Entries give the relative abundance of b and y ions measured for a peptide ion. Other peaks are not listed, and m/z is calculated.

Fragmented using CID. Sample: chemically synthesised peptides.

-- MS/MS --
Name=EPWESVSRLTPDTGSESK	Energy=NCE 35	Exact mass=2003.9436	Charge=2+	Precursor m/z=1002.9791
m/z	интенсивность	отнесение
1858.845	3	b17+
1778.856	1	y16+
1771.813	9	b16+
1642.771	2	b15+
1592.776	3	y15+
1555.739	1	b14+
1498.717	5	b13+
1463.734	7	y14+
1397.670	51	b12+
1376.702	2	y13+
1282.643	1	b11+
1277.633	9	y12+
1190.601	3	y11+
1185.590	56	b10+
1084.542	9	b9+
1034.500	6	y10+
971.458	93	b8+
938.458	100	y17++
929.926	12	b17++
921.416	18	y9+
889.931	20	y16++
886.410	4	b16++
820.368	78	y8+
815.357	2	b7+
796.892	6	y15++
778.373	1	b14++
749.862	1	b13++
732.370	11	y14++
728.325	1	b6+
723.316	4	y7+
639.320	1	y12++
629.257	1	b5+
608.289	60	y6+
593.299	1	b10++
542.225	2	b4+
507.241	5	y5+
450.219	2	y4+
413.182	1	b3+
363.187	1	y3+

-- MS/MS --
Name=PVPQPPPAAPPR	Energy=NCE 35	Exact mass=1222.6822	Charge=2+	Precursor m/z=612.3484
m/z	интенсивность	отнесение
1049.578	1	b11+
1027.568	3	y10+
930.516	1	y9+
855.472	1	b9+
802.457	20	y8+
784.435	1	b8+
713.398	1	b7+
705.404	1	y7+
608.352	1	y6+
563.822	1	y11++
519.293	1	b5+
514.288	100	y10++
511.299	1	y5+
465.761	1	y9++
440.262	1	y4+
422.240	3	b4+
401.732	15	y8++
369.224	1	y3+
353.206	1	y7++
304.679	1	y6++
294.181	1	b3+
197.128	1	b2+
175.119	1	y1+

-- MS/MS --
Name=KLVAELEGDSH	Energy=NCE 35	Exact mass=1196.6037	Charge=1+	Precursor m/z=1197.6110
m/z	интенсивность	отнесение
1069.516	13	y10+
1042.542	67	b10+
956.432	16	y9+
955.509	100	b9+
857.364	18	y8+
840.483	10	b8+
786.326	6	y7+
783.461	37	b7+
657.284	14	y6+
654.419	15	b6+
544.200	4	y5+
541.334	6	b5+
415.157	3	y4+
412.292	1	b4+
358.136	1	y3+
341.255	1	b3+

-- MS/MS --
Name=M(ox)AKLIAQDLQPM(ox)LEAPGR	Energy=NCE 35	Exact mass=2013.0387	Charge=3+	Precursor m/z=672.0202
m/z	интенсивность	отнесение
1685.860	1	b15+
1370.673	1	y12+
1242.615	1	y11+
1225.661	1	b11+
1128.608	32	b10+
1127.588	1	y10+
1014.504	6	y9+
1000.550	6	b9+
934.009	1	y17++
920.471	1	b17++
898.490	1	y16++
891.960	1	b16++
887.466	33	b8+
886.445	57	y8+
843.434	21	b15++
807.915	13	b14++
789.392	1	y7+
772.439	5	b7+
743.394	4	b13++
685.840	1	y12++
644.380	4	b6+
642.357	6	y6+
621.811	2	y11++
613.334	2	b11++
573.343	5	b5+
564.808	34	b10++
529.273	5	y5+
507.755	9	y9++
500.778	18	b9++
460.259	1	b4+
444.236	100	b8++
443.726	100	y8++
400.230	10	y4+
395.200	1	y7++
386.723	1	b7++
347.175	1	b3+
329.193	12	y3+
287.175	1	b5++
265.140	1	y5++
232.140	1	y2+
219.080	1	b2+

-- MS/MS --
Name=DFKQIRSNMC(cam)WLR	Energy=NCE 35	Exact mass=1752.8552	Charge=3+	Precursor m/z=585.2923
m/z	интенсивность	отнесение
1363.672	1	y10+
1280.587	1	b10+
1235.614	1	y9+
1122.530	1	y8+
1120.557	1	b9+
989.516	1	b8+
966.428	2	y7+
879.396	1	y6+
875.473	1	b7+
819.921	2	y12++
790.379	2	b12++
765.353	3	y5+
746.387	46	y11++
733.837	3	b11++
682.340	100	y10++
640.797	5	b10++
634.313	9	y4+
632.340	4	b5+
618.310	32	y9++
561.768	10	y8++
560.782	2	b9++
519.256	7	b4+
495.262	8	b8++
483.718	2	y7++
474.282	4	y3+
440.202	2	y6++
438.240	2	b7++
394.724	2	b6++
391.198	1	b3+
383.180	1	y5++
317.660	1	y4++
288.203	2	y2+
263.103	2	b2+
260.132	1	b4++
196.102	1	b3++
175.119	2	y1+

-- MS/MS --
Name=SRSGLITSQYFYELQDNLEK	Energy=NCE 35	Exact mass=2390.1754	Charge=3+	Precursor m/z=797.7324
m/z	интенсивность	отнесение
1890.912	1	y15+
1888.908	1	b16+
1777.828	1	y14+
1676.780	1	y13+
1645.822	1	b14+
1589.748	1	y12+
1532.738	5	b13+
1461.690	6	y11+
1403.695	8	b12+
1298.626	23	y10+
1240.632	22	b11+
1152.579	37	y19++
1151.558	58	y9+
1093.564	26	b10+
1074.528	2	y18++
1058.521	69	b18++
1031.012	1	y17++
1002.502	38	y16++
1001.979	38	b17++
988.495	64	y8+
945.960	30	y15++
944.957	52	b16++
930.500	24	b9+
889.418	12	y14++
887.444	90	b15++
859.452	71	y7+
838.894	4	y13++
823.415	68	b14++
802.442	2	b8+
766.873	100	b13++
746.368	100	y6+
731.348	20	y11++
715.410	14	b7+
702.351	47	b12++
649.817	28	y10++
620.820	25	b11++
618.309	82	y5+
614.362	23	b6+
576.283	16	y9++
547.285	32	b10++
503.282	27	y4+
501.278	7	b5+
494.751	4	y8++
465.754	5	b9++
430.230	6	y7++
401.725	2	b8++
389.239	12	y3+
388.194	1	b4+
373.688	3	y6++
358.208	1	b7++
331.172	1	b3+
276.155	11	y2+
251.143	1	b5++
244.140	1	b2+

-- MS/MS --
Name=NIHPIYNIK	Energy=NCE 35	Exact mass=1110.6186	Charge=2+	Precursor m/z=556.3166
m/z	интенсивность	отнесение
965.520	7	b8+
884.499	26	y7+
852.436	5	b7+
747.440	97	y6+
738.393	3	b6+
650.387	2	y5+
575.330	1	b5+
537.303	3	y4+
499.295	4	y8++
483.264	1	b8++
462.246	1	b4+
442.753	100	y7++
426.722	1	b7++
374.240	5	y3+
374.224	5	y6++
369.700	1	b6++
365.193	28	b3+
325.697	1	y5++
288.169	1	b5++
269.155	1	y4++
260.197	2	y2+
228.134	3	b2+